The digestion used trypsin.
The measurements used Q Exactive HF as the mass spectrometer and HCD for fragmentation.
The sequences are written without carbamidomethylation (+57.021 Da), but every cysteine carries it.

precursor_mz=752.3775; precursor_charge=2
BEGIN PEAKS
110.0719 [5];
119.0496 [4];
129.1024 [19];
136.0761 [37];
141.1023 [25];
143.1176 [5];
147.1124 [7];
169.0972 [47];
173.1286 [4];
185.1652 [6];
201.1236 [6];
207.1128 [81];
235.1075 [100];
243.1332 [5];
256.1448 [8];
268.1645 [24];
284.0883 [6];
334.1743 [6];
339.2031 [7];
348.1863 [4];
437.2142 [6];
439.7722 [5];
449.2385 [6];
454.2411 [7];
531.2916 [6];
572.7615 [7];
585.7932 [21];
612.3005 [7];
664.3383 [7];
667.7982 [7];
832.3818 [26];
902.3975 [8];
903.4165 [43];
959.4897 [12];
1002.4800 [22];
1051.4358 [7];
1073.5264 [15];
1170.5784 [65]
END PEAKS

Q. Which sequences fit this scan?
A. {"AYVPAVAGYYTSNK": "firm"}

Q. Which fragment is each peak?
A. 235.1075 [b2], 207.1128 [a2], 1170.5784 [y11], 169.0972 [internal PA], 903.4165 [y8], 136.0761 [imm. Y], 832.3818 [y7], 141.1023 [internal PA-CO], 268.1645 [internal VPA], 1002.4800 [y9], 585.7932 [y11++], 129.1024 [y1-H2O], 1073.5264 [y10], 612.3005 [y5], 339.2031 [internal PAVA], 147.1124 [y1], 449.2385 [y4], 334.1743 [b3], 348.1863 [y3]

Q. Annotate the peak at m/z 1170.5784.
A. m/z 1170.5784 corresponds to y11, i.e. the last 11 residues (PAVAGYYTSNK), charge 1+.

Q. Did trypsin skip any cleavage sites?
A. No missed cleavages.

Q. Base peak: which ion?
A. Assignment for m/z 235.1075: b2, i.e. the first 2 residues (AY), charge 1+.